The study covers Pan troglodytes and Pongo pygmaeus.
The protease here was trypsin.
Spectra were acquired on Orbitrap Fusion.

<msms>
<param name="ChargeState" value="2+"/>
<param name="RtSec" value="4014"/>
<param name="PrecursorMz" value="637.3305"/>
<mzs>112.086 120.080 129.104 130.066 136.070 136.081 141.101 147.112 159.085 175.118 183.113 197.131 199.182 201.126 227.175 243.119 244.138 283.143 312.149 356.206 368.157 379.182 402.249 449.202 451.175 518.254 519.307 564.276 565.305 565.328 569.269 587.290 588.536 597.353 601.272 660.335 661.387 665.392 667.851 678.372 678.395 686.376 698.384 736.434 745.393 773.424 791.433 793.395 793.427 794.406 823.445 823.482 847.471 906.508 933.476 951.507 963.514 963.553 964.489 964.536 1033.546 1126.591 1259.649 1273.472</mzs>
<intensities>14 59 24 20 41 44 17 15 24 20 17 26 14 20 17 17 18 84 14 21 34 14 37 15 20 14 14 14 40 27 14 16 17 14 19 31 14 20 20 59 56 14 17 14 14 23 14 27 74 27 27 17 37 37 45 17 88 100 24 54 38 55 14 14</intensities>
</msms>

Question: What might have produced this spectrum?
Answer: {"FYGLDLYGGLR": 0.90}

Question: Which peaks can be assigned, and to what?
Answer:
* 112.09 = Imm-R-NH3
* 120.08 = Imm-F
* 175.12 = y1
* 283.14 = a2
* 368.16 = b3
* 402.25 = y4
* 449.20 = internal-YGLD
* 565.31 = y5
* 678.40 = y6
* 793.43 = y7
* 906.51 = y8
* 963.51 = y9
* 1126.59 = y10

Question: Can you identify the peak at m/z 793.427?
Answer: You are looking at y7 at m/z 793.427, which corresponds to the last 7 residues (DLYGGLR), charge 1+.

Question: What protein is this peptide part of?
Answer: Acrosin-binding protein (ACRBP, G2HEW0, Pan troglodytes), residues 428 to 438 (other genes whose proteins hold it: 1).

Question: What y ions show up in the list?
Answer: y1, y4, y5, y6, y7, y8, y9 and y10.

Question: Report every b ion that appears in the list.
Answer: b3.